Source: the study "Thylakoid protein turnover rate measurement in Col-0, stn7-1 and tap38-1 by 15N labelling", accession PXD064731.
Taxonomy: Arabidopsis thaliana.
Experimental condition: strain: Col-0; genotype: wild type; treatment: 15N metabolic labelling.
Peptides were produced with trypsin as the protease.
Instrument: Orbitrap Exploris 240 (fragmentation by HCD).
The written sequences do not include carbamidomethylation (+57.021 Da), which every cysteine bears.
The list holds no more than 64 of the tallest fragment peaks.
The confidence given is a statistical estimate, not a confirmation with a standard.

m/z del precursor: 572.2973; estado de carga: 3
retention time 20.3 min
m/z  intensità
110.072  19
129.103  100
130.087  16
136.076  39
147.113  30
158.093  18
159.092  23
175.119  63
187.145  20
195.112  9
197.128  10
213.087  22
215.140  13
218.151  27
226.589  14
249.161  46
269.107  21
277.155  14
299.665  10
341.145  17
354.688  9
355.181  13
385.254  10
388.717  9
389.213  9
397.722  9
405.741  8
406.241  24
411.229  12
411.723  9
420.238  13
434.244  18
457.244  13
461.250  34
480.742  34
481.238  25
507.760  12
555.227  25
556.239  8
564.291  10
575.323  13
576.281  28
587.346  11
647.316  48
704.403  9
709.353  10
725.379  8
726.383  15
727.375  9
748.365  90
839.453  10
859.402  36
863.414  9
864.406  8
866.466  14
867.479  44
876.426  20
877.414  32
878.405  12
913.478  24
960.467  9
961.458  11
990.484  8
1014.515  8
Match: KKQ[+0.9840]PDQLQTADGWAK
Assignment confidence: 45%
Other possibilities: KKQPDQ[+0.9840]LQTADGWAK (confidence 40%)
Observed mass: 1713.870 Da
Ion assignments (best match): 129.103 b2++ | 748.365 y7 | 647.316 y6 | 859.402 y8-NH3 | 461.250 y4 | 147.113 y1 | 576.281 y5 | 218.151 y2 | 159.092 W immonium | 213.087 internal-PD | 876.426 y8 | 341.145 internal-PDQ | 130.087 y1-NH3 | 726.383 b6 | 355.181 b6-NH3++ | 420.238 b7++ | 411.229 b7-H2O++ | 299.665 b5++ | 709.353 b6-NH3 | 354.688 b6-H2O++ | 411.723 b7-NH3++